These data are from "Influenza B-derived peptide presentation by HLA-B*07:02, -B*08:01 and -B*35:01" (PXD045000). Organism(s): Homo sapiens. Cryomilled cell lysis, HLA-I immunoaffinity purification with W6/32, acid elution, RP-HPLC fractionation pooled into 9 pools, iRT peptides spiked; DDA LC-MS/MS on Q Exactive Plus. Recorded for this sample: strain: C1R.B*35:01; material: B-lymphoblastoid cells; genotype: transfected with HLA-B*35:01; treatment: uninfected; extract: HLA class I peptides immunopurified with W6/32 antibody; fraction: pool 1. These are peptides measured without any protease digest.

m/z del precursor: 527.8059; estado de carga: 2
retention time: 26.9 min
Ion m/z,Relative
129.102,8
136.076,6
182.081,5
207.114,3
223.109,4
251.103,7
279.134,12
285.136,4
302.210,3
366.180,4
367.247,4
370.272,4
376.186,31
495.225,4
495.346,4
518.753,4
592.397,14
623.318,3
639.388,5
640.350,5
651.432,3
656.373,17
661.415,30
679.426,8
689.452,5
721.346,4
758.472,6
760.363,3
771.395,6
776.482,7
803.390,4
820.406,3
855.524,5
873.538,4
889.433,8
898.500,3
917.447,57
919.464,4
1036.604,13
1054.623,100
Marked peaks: 376.19 is y3; 661.42 is b6-18; 592.40 is b5; 279.13 is y2; 679.43 is b6; 776.48 is b7; 136.08 is imm Y; 758.47 is b7-18; 855.52 is b8-18; 182.08 is y1; 495.35 is b4; 367.25 is b3; 873.54 is b8; 651.43 is a6; 898.50 is y8
Assignment: RPIKPSPPY
Posterior probability: 99%
Close rivals: none
Modifications: none
Calculated mass: 1053.5971 Da
Precursor mass error: +0.1 ppm
Intensity explained: 34%
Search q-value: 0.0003
Neutral mass: 1053.597 Da
Residues the ladder does not order: P2-I3